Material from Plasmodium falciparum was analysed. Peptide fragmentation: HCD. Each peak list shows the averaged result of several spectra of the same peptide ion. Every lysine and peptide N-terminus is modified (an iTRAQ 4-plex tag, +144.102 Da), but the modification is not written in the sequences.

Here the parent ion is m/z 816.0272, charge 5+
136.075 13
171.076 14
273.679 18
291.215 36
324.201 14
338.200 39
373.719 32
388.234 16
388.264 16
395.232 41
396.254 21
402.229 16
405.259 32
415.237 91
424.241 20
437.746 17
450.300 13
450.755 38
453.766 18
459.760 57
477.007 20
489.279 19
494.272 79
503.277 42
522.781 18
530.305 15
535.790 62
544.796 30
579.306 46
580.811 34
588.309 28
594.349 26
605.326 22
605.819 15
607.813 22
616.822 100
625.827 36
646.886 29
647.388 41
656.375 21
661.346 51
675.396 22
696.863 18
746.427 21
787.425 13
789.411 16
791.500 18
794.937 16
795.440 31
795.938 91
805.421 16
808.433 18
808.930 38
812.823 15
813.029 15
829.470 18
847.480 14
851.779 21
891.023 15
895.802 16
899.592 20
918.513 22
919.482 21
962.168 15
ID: KEEATASTSGAANQTTGTDADKTDKNDKNNK
Reliability: 0.99
Modified residues: only the fixed ones
Theoretical neutral mass: 4075.0996 Da
Matched intensity: 58%
Backbone bonds with an ion: 16 of 30
Order not shown by the fragments: K1-E2, T8-G10, N13-D19, A20-D21, K22-D24, K25-N26, K28-N29
Matched peaks: b10-H2O 2+ at 616.822 | b5-H2O 2+ at 415.237 | b7-H2O 2+ at 494.272 | b6 2+ at 459.760 | b11 2+ at 661.346 | b7 2+ at 503.277 | y7 2+ iso1 at 647.388 | b3 2+ at 338.200 | b6-H2O 2+ at 450.755 | y1 at 291.215 | b10 2+ at 625.827 | b4 2+ at 373.719 | y2 at 405.259 | b8-H2O 2+ at 544.796 | y7 2+ at 646.886 | b9-H2O 2+ at 588.309 | y10 3+ at 594.349 | b6 at 918.513 | b3 at 675.396 | y12 3+ at 656.375 | y4 2+ at 396.254 | b4 at 746.427 | b5 2+ at 424.241 | internal-DKT at 489.279 | y4 at 791.500 | b5-H2O at 829.470 | b2 2+ at 273.679 | y5 2+ at 453.766 | b12 2+ at 696.863 | y2-NH3 at 388.234 | y10 2+ at 891.023 | b5 at 847.480